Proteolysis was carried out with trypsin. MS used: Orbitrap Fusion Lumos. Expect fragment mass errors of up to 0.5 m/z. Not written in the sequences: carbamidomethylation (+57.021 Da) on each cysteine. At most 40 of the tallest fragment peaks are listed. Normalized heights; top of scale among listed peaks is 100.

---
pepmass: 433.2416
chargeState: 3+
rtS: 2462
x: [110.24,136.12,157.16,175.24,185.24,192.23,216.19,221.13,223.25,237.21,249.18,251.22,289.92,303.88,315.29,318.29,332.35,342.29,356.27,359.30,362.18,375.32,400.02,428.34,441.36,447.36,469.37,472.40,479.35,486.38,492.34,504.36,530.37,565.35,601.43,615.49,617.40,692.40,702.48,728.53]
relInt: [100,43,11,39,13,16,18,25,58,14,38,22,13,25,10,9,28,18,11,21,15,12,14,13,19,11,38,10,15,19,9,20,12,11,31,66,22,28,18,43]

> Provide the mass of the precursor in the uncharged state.
Take the m/z, subtract 1.00728, multiply what remains by 3, and you get 1296.703 Da.

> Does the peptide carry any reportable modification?
Negative.

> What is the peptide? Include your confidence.
RQALHGYLPSR 0.99

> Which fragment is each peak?
110.24 = immonium H | 136.12 = immonium Y | 157.16 = y1-18 | 175.24 = y1 | 303.88 = b5^2+ | 318.29 = y5^2+ | 332.35 = b6^2+ | 342.29 = y3-17 | 356.27 = b3 | 359.30 = y3 | 469.37 = b4 | 472.40 = y4 | 692.40 = y6

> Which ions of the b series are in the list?
b3, b4, b5 and b6.

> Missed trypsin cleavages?
Cleavage did not occur after R1; the total is 1.

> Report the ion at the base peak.
m/z 110.24 = immonium H; the immonium ion of histidine.

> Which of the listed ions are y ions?
y1, y3, y4, y5 and y6.